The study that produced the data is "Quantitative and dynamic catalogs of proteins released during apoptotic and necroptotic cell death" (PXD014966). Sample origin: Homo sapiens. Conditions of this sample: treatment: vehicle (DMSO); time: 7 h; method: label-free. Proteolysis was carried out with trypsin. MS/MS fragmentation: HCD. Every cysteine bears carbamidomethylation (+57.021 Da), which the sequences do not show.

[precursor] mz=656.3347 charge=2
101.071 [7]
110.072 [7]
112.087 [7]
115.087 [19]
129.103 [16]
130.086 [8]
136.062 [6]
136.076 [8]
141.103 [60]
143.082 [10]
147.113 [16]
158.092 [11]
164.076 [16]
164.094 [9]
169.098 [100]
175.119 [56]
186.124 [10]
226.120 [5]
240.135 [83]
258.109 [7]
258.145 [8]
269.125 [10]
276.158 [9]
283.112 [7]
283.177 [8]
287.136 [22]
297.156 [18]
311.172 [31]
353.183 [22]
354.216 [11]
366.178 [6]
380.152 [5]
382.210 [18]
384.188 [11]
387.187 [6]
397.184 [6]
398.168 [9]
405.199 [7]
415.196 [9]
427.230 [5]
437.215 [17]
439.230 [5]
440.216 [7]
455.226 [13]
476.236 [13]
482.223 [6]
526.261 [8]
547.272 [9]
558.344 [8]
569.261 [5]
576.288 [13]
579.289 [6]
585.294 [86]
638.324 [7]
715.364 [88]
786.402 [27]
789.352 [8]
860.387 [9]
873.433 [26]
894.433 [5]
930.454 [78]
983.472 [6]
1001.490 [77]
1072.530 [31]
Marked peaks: 147.113 = y1 +K; 873.433 = y9; 1001.490 = y10 +Q; 1072.530 = y11 +A; 585.294 = y12(2+) +P; 143.082 = b2 +AA; 240.135 = b3 +P; 311.172 = b4 +A; 439.230 = b5 +Q; 129.103 = y1-H2O; 130.086 = y1-NH3; 186.124 = y2-H2O; 526.261 = y6-NH3; 983.472 = y10-H2O; 576.288 = y12-H2O(2+); 115.087 = a2; 283.177 = a4; 269.125 = PGGG internal; 297.156 = PAQ internal; 384.188 = TQPG internal; 101.071 = immonium Q
Possible peptides:
* AAPAQQTTQPGGGK | strong
Mods: none
Molecular formula: C54H90N18O20
Theoretical neutral mass: 1310.6579 Da
Explained intensity: 40%
Measured neutral mass: 1310.655 Da
Stretches of unproven order: Q6-G13